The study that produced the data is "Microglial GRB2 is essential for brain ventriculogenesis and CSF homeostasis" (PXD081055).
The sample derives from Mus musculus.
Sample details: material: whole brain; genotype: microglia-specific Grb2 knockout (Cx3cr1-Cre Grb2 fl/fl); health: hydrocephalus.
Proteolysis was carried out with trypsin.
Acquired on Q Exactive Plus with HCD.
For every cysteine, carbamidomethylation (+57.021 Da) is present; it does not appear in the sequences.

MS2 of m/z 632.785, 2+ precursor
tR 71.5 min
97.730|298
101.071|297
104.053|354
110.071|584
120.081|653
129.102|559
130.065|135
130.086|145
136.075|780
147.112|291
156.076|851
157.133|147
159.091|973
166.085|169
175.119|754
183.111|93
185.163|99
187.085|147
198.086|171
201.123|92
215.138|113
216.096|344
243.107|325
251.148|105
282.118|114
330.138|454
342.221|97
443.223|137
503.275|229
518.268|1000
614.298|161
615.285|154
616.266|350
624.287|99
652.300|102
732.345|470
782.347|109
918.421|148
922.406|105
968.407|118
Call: QSMWTSTISSH
Confidence: 99%
Formula: C53H81N15O19S
Share of listed intensity explained: 44%
Cleavages seen: 7 of 10
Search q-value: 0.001
Protein: Dihydropteridine reductase (Qdpr, Q8BVI4)
Termini: one end was not made by the enzyme
Residues whose order the peaks leave open: Q1-S2, T5-T7
Assignments:
97.730|298 = n/a
101.071|297 = a1
104.053|354 = immonium M
110.071|584 = immonium H
120.081|653 = n/a
129.102|559 = n/a
130.065|135 = n/a
130.086|145 = n/a
136.075|780 = n/a
147.112|291 = n/a
156.076|851 = y1
157.133|147 = n/a
159.091|973 = immonium W
166.085|169 = n/a
175.119|754 = n/a
183.111|93 = internal-IS-H2O
185.163|99 = n/a
187.085|147 = n/a
198.086|171 = b2-H2O
201.123|92 = internal-IS
215.138|113 = internal-TI
216.096|344 = b2
243.107|325 = y2
251.148|105 = n/a
282.118|114 = n/a
330.138|454 = y3
342.221|97 = n/a
443.223|137 = y4
503.275|229 = n/a
518.268|1000 = n/a
614.298|161 = n/a
615.285|154 = n/a
616.266|350 = n/a
624.287|99 = n/a
652.300|102 = n/a
732.345|470 = y7
782.347|109 = n/a
918.421|148 = y8
922.406|105 = n/a
968.407|118 = n/a